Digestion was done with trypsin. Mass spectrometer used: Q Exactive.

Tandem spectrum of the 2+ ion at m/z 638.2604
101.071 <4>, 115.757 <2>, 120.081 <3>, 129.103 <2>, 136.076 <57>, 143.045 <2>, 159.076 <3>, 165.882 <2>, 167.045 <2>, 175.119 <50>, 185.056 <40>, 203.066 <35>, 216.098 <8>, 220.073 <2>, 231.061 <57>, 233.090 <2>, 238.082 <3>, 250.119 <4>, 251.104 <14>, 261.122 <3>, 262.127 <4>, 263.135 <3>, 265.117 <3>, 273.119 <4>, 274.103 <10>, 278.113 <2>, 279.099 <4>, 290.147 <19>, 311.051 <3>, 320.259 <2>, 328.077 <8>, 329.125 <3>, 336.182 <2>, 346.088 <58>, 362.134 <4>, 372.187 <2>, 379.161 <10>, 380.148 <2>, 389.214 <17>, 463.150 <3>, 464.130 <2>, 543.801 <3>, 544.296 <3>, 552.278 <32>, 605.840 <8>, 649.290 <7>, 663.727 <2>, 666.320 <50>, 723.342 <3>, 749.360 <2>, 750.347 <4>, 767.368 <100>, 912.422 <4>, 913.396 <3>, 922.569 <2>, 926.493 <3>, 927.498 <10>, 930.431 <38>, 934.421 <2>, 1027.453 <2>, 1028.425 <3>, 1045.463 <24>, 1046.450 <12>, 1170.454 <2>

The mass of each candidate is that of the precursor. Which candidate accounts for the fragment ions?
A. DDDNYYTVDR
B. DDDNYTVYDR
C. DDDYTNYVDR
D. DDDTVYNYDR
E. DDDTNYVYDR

Pick C, DDDYTNYVDR.

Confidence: 99%
Interpreted peaks: 136.076 (imm. Y), 175.119 (y1), 203.066 (a2), 216.098 (internal-TN), 231.061 (b2), 250.119 (internal-NY-CO), 251.104 (internal-DY-CO), 265.117 (internal-YT), 273.119 (y2-NH3), 278.113 (internal-NY), 279.099 (internal-DY), 290.147 (y2), 328.077 (b3-H2O), 346.088 (b3), 362.134 (internal-DYT-H2O), 372.187 (y3-NH3), 379.161 (internal-YTN), 380.148 (internal-DYT), 389.214 (y3), 552.278 (y4), 649.290 (y5-NH3), 666.320 (y5), 749.360 (y6-H2O), 750.347 (y6-NH3), 767.368 (y6), 912.422 (y7-H2O), 913.396 (y7-NH3), 930.431 (y7), 1027.453 (y8-H2O), 1028.425 (y8-NH3), 1045.463 (y8)